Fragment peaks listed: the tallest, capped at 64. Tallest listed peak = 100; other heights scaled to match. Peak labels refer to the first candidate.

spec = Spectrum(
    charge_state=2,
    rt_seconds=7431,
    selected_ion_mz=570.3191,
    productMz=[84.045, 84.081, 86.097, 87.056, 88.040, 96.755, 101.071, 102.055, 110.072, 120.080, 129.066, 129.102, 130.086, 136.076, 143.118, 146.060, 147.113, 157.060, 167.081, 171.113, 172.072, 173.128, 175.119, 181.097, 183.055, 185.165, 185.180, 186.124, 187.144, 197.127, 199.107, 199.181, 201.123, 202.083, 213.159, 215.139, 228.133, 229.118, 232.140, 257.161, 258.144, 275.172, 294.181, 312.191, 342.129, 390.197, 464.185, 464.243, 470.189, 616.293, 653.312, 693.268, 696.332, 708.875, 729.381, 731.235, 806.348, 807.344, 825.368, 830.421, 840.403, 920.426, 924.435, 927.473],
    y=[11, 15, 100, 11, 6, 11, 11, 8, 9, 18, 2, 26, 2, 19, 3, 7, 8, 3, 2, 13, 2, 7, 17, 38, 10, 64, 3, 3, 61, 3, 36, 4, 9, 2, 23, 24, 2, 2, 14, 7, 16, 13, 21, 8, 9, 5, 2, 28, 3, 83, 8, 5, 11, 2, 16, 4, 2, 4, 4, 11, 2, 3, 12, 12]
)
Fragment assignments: 147.11 y1 +K, 275.17 y2 +Q, 390.20 y3 +D, 616.29 y5 +PE, 729.38 y6 +I, 830.42 y7 +T, 927.47 y8 +P, 464.24 y8 2+, 213.16 b2 +VL, 129.10 y1-H2O, 130.09 y1-NH3, 257.16 y2-H2O, 258.14 y2-NH3, 185.17 a2, 171.11 int PT-CO, 181.10 int PT-H2O, 187.14 int TI-CO, 197.13 int TI-H2O, 199.11 int PT, 215.14 int TI, 294.18 int LPT-H2O, 312.19 int LPT, 342.13 int PED, 470.19 int PEDQ, 653.31 int PTIPED, 84.05 imm. E-H2O, 84.08 imm. K-NH3, 86.10 imm. L/I, 88.04 imm. D, 101.07 imm. Q, 102.06 imm. E
Top candidate: VLPTIPEDQK (confidence 0.99)
Modifications: none
Chemical formula: C51H86N12O17
Theoretical neutral mass: 1138.6234 Da
Precursor error: +0.2 ppm
Bond coverage: 7 of 9
Observed mass: 1138.624 Da

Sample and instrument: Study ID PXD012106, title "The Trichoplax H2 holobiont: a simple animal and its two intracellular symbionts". The sample comes from Trichoplax sp. H2. Recorded for this sample: material: whole animals. Peptides were generated by digestion with trypsin. Instrument and fragmentation method: Q Exactive, HCD.